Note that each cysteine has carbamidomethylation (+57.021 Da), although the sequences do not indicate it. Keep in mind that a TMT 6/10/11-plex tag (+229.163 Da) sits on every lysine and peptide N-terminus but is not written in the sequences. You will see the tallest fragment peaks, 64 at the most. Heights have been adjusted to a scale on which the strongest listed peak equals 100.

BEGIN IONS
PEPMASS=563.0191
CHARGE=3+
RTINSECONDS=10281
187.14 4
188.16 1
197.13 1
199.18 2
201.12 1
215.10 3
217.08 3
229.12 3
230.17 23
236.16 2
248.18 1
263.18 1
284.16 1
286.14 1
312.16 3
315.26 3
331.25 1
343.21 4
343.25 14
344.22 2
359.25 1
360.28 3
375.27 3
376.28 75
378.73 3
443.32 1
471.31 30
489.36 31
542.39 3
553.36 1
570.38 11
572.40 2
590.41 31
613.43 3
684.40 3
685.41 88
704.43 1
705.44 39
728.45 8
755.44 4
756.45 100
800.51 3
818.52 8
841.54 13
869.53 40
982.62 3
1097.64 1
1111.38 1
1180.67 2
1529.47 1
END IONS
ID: LQVDALIDTIK (firm)
PTMs: only the fixed ones
Elemental formula: C71[13C]8H137N15[15N]2O22
Calculated mass: 1686.0333 Da
Precursor error: +1.3 ppm
Observed mass: 1686.035 Da
Residues whose order the peaks leave open: none
Fragment annotation:
201.12 → ID-CO internal
215.10 → VD internal
217.08 → DT internal
229.12 → ID internal
230.17 → cleaved tag
286.14 → VDA internal
315.26 → a1
343.25 → b1
344.22 → y4-H2O++
359.25 → y1-NH3
376.28 → y1
443.32 → a2
471.31 → b2
489.36 → y2
542.39 → a3
553.36 → b3-NH3
570.38 → b3
572.40 → y3-H2O
590.41 → y3
685.41 → b4
705.44 → y4
728.45 → a5
756.45 → b5
800.51 → y5-H2O
818.52 → y5
841.54 → a6
869.53 → b6
982.62 → b7
1097.64 → b8
1180.67 → b9-H2O

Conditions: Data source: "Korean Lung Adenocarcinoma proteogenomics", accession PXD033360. The sample derives from Homo sapiens. Sample details: material: lung tissue; clinical group: never-smoker lung adenocarcinoma without EGFR or ALK alteration; extract: tryptic peptides, high-pH reversed-phase fraction, global proteome; fraction: 11. Proteins were cut into peptides with trypsin. MS instrument: Q Exactive | fragmentation: HCD.